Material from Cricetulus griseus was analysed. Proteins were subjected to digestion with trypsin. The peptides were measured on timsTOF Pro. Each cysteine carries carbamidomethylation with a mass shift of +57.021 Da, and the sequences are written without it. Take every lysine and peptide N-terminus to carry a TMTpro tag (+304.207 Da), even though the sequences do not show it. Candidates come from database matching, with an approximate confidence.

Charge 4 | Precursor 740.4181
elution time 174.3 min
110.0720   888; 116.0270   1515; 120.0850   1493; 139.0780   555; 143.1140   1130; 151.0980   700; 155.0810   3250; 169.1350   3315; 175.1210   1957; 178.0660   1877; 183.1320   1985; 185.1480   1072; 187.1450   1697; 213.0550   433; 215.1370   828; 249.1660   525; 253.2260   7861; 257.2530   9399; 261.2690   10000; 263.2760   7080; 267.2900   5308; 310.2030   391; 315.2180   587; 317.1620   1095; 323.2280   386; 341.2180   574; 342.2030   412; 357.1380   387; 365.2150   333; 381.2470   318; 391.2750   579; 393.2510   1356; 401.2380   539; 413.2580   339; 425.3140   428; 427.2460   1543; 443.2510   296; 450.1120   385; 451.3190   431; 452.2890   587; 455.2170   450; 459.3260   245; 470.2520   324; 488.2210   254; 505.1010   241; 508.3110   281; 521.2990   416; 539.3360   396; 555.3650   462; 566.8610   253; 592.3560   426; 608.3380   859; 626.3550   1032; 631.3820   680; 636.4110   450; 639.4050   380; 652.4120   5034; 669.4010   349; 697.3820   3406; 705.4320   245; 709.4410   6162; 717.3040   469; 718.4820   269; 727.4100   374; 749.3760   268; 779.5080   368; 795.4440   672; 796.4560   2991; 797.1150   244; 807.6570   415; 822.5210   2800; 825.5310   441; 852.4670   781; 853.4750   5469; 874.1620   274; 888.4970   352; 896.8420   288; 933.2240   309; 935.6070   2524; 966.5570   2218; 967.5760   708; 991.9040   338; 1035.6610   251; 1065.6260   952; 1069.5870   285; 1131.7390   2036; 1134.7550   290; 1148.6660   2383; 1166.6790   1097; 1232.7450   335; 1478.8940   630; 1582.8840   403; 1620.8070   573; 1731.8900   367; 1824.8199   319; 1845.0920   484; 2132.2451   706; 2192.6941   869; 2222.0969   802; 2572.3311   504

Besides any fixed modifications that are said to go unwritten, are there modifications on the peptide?
Nope.

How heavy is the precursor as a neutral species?
Take the m/z, subtract 1.00728, multiply what remains by 4, and you get 2957.643 Da.

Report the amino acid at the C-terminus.
Arginine [R].

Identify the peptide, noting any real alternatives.
FSSAVGLVTIVECCPVLLGPPLLGR, 99%

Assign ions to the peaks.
{"y1 +R": 175.1210, "y5": 555.3650, "y6 +P": 652.4120, "y7 +G": 709.4410, "y8 +L": 822.5210, "y9 +L": 935.6070, "y11 +PV": 1131.7390, "b1 +F": 452.2890, "b3 +SS": 626.3550, "b4 +A": 697.3820, "b5 +V": 796.4560, "b6 +G": 853.4750, "b7 +L": 966.5570, "b8 +V": 1065.6260, "b9 +T": 1166.6790, "y16-NH3++": 888.4970, "b2-H2O": 521.2990, "b3-H2O": 608.3380, "b9-H2O": 1148.6660, "int(AVGL)": 341.2180, "int(IVE)": 342.2030, "int(TIVE)": 443.2510, "int(ECC)": 450.1120}

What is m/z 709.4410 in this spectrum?
m/z 709.4410 is identified as y7, representing the last 7 residues (GPPLLGR), charge 1+.

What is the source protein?
Monocarboxylate transporter 1 (Slc16a1, G3IDS7), residues 380 to 404.

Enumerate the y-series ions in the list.
y1, y5, y6, y7, y8, y9 and y11.